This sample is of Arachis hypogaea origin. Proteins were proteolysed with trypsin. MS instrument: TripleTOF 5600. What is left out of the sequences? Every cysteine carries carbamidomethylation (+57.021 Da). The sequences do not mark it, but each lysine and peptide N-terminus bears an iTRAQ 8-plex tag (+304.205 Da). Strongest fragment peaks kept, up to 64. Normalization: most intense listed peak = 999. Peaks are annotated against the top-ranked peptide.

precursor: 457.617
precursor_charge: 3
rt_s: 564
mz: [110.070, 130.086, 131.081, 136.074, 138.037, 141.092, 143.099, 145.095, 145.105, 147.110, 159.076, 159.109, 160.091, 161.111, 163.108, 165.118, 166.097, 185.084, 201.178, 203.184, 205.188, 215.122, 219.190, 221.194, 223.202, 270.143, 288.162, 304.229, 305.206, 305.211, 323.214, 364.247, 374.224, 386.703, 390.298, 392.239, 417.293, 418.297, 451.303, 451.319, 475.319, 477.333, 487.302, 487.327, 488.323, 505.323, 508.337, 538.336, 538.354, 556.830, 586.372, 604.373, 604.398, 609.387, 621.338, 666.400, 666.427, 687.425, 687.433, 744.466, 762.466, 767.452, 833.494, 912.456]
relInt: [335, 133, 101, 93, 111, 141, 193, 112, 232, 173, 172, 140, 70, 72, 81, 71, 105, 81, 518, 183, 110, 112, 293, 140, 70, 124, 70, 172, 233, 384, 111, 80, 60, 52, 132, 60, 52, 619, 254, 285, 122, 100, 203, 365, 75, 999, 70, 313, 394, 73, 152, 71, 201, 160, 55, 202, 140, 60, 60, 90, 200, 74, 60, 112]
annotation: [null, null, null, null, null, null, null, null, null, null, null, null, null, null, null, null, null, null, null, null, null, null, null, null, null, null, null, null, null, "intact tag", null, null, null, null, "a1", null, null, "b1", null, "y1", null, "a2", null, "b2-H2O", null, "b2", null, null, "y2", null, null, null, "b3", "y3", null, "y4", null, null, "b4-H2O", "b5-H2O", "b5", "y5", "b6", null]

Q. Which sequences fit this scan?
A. ISVTGASK
Estimated probability: 0.99

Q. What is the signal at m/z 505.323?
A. Ion b2 is the peak at m/z 505.323: the first 2 residues (IS), charge 1+.

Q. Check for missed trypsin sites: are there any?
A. No missed sites.

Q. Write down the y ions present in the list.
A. y1, y2, y3, y4 and y5.